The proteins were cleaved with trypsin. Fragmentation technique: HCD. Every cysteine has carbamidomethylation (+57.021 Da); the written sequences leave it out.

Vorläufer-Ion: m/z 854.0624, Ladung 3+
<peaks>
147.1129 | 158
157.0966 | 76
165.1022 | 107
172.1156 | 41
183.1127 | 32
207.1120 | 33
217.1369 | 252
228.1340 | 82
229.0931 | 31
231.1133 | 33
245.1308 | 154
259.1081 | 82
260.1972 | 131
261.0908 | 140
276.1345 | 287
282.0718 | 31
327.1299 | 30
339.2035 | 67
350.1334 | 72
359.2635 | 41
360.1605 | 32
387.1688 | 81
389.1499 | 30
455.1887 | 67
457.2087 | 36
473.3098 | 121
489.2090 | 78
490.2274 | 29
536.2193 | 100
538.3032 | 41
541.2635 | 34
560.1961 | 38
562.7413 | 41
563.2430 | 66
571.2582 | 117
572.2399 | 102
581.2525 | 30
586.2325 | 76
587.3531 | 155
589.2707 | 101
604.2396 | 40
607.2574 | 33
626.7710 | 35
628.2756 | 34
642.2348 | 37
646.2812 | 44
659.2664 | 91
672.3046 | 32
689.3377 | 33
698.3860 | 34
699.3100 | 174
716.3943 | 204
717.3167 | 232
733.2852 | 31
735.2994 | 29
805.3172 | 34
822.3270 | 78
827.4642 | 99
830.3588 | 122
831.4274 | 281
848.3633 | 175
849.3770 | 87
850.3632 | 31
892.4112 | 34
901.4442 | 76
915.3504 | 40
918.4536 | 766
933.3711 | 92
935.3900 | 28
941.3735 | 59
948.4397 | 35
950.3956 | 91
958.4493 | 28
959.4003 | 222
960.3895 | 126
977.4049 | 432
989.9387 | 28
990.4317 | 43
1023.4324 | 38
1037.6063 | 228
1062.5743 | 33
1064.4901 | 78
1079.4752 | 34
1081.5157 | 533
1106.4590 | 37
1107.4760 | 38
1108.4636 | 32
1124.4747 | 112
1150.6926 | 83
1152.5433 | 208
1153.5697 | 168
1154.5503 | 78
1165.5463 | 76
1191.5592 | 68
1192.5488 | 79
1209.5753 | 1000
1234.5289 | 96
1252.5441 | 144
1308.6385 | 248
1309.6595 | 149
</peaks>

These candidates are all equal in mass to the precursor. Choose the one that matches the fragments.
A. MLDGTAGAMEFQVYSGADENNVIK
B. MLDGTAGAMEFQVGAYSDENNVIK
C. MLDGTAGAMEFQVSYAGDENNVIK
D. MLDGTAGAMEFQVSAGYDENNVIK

B, sequence MLDGTAGAMEFQVGAYSDENNVIK. b and y ion matches: 18 for A, 22 for B, 18 for C and 18 for D.

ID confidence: high, 99%
Matched peaks: 1209.58 -> y11; 918.45 -> y8; 1081.52 -> y9; 977.40 -> b10; 276.13 -> int(FQ); 831.43 -> y7; 217.14 -> a2; 1308.64 -> y12; 717.32 -> b8; 959.40 -> b10-H2O; 1152.54 -> y10; 716.39 -> y6; 848.36 -> b9; 699.31 -> b8-H2O; 147.11 -> y1; 587.35 -> y5; 245.13 -> b2; 1252.54 -> b12; 261.09 -> int(ME); 260.20 -> y2; 830.36 -> b9-H2O; 473.31 -> y4; 571.26 -> b6-H2O; 1124.47 -> b11; 589.27 -> b6; 536.22 -> int(MEFQ); 1234.53 -> b12-H2O; 228.13 -> int(QV); 1192.55 -> y11-NH3; 1064.49 -> y9-NH3; 157.10 -> int(VG); 1191.56 -> y11-H2O; 646.28 -> b7; 359.26 -> y3; 1106.46 -> b11-H2O; 541.26 -> y9 2+; 698.39 -> y6-H2O; 628.28 -> b7-H2O; 360.16 -> b3; 229.09 -> int(NN); 389.15 -> int(GAME)